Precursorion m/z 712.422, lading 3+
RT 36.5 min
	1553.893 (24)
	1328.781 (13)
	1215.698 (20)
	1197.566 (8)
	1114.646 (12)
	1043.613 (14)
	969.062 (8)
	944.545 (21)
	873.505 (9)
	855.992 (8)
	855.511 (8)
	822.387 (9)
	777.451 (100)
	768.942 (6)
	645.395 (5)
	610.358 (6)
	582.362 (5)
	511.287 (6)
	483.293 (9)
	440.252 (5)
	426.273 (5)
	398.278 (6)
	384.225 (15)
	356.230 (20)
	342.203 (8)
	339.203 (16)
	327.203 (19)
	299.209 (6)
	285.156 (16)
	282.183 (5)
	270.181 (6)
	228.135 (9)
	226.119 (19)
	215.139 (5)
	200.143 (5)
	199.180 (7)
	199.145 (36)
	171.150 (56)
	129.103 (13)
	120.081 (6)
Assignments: [(645.395, "y6"), (873.505, "y8"), (944.545, "y9"), (1043.613, "y10"), (1114.646, "y11"), (1215.698, "y12"), (1328.781, "y13"), (1553.893, "y15"), (777.451, "y15++"), (969.062, "y20++"), (199.145, "b2"), (270.181, "b3"), (327.203, "b4"), (426.273, "b5"), (483.293, "b6"), (582.362, "b7"), (129.103, "y1-H2O"), (768.942, "y15-NH3++"), (171.150, "a2"), (299.209, "a4"), (398.278, "a5"), (215.139, "internal LT"), (226.119, "internal PQ"), (228.135, "internal VAG"), (285.156, "internal AGVG"), (339.203, "internal PQL"), (440.252, "internal PQLT"), (511.287, "internal PQLTA"), (610.358, "internal PQLTAV")]
Candidate: VVAGVGVPQLTAVAEVAEVAKK
Assignment confidence: firm
PTMs: none
Molecular formula: C96H167N25O29
Theoretical neutral mass: 2134.2362 Da
Share of listed intensity explained: 83%
Backbone bonds with an ion: 13 of 21
Protein match: Inosine-5'-monophosphate dehydrogenase (guaB, Q6M0Y5)
Residues: 315-336
Species: Methanococcus maripaludis
Stretches of unproven order: P8-Q9, E15-V16, A17-K22

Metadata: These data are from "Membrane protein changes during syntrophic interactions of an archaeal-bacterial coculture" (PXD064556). The study covers Nitratidesulfovibrio vulgaris str. Hildenborough and Methanococcus maripaludis S2. Conditions of this sample: treatment: monoculture; material: whole cells; medium: CCMA medium, anaerobic, 37 °C; time: stationary phase. Proteins were proteolysed with trypsin. Instrument: Orbitrap Exploris 480; fragmentation: HCD.